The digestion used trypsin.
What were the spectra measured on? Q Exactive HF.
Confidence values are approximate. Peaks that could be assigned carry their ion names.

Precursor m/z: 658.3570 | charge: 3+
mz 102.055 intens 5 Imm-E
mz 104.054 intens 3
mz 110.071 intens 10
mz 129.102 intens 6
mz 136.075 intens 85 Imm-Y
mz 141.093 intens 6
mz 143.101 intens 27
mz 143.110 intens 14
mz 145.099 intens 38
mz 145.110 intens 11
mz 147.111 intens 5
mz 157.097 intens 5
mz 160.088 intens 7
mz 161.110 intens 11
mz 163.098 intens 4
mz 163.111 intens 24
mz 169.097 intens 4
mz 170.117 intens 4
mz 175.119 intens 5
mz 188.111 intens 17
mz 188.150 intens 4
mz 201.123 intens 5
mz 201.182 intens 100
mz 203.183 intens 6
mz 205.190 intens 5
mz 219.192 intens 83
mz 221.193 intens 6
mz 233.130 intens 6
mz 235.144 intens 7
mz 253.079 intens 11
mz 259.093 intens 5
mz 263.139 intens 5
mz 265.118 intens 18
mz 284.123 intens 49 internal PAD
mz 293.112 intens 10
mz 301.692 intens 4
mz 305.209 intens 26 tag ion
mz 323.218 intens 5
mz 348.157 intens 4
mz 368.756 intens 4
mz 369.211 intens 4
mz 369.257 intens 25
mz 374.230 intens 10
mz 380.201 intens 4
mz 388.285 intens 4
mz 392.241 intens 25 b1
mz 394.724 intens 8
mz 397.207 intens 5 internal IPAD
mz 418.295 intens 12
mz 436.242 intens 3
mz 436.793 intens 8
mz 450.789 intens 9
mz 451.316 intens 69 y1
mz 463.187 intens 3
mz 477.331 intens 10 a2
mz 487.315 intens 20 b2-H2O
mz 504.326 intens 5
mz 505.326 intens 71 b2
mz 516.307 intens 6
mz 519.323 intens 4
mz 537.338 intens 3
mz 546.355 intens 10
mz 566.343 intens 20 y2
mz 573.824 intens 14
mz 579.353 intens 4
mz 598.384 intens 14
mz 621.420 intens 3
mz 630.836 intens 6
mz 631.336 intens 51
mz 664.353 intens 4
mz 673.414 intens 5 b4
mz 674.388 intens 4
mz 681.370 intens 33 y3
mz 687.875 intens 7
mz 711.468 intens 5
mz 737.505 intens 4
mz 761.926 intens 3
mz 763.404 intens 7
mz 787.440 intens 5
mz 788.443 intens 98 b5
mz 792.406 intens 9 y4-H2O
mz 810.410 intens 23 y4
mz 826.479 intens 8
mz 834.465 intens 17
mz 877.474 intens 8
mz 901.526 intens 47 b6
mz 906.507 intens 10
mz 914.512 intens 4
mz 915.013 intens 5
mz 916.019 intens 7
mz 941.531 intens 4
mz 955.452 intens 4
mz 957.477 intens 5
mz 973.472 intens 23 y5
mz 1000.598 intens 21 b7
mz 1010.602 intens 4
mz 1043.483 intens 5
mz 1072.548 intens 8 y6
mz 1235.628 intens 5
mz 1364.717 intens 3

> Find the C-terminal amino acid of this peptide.
Lysine, K.

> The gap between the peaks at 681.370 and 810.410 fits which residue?
That is a gap of 129.040, so it matches glutamate (E) (residue mass 129.043).

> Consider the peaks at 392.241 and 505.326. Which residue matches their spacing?
The gap equals 113.085 and corresponds to leucine or isoleucine (L/I), which has a residue mass of 113.084.

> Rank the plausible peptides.
(itraq8)-SIPADIVYEDDK(itraq8)
Posterior probability: 99%